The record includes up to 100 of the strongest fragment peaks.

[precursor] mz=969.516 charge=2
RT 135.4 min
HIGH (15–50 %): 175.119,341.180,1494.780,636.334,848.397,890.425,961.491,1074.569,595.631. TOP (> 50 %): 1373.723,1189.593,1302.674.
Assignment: [Gln->pyro-Glu]-QLPDKAIDLIDEAASSIR
Probability: 90%
Modified residues: cyclisation to pyroglutamate on the N-terminus; Formula: C84H140N22O30; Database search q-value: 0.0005; Observed mass: 1937.017 Da
What each peak is: y_1 at 175.12 | PDK internal at 341.18 | b_6 at 636.33 | y_8 at 848.40 | y_9 at 961.49 | y_10 at 1074.57 | y_11 at 1189.59 | y_12 at 1302.67 | y_13 at 1373.72

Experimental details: The protease used was trypsin. Data were collected with HCD fragmentation on Q Exactive HF.